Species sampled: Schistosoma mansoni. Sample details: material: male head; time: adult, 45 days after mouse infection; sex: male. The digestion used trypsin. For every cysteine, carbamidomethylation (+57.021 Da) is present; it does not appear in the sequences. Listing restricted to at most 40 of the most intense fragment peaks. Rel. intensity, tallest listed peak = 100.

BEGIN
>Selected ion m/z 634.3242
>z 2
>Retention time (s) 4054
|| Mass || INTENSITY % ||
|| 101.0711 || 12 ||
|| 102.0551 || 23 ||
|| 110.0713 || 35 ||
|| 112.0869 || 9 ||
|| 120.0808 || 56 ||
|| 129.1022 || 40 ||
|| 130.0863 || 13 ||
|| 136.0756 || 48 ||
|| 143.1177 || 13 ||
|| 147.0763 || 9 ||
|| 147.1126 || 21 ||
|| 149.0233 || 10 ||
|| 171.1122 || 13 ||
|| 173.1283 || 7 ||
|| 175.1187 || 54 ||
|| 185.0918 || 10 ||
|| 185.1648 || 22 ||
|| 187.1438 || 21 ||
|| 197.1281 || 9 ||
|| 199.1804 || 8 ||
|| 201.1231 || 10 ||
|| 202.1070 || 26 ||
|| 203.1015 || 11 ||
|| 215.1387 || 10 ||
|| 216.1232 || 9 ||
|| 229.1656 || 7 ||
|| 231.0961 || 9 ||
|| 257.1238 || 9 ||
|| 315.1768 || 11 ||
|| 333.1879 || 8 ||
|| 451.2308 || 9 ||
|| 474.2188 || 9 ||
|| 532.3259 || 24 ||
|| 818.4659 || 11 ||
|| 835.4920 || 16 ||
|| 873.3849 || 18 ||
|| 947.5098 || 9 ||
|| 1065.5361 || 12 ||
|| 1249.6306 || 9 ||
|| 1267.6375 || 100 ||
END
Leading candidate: SSEEFRPFLR
Confidence in the match: 0.90
Mods: none
Elemental formula: C57H86N16O17
Calculated mass: 1266.6357 Da
Error: -1.4 ppm
Backbone bonds with an ion: 3 of 9
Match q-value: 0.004
Protein: Protein RER1 (G4LUA8)
Protein positions: 97-106
Neutral mass: 1266.634 Da
Marked peaks: 175.1187 = y1 | 532.3259 = y4 | 835.4920 = y6 | 818.4659 = y6-17 | 947.5098 = y7-17 | 147.0763 = a2 | 1267.6375 = p | 102.0551 = immonium E | 112.0869 = immonium R-17 | 120.0808 = immonium F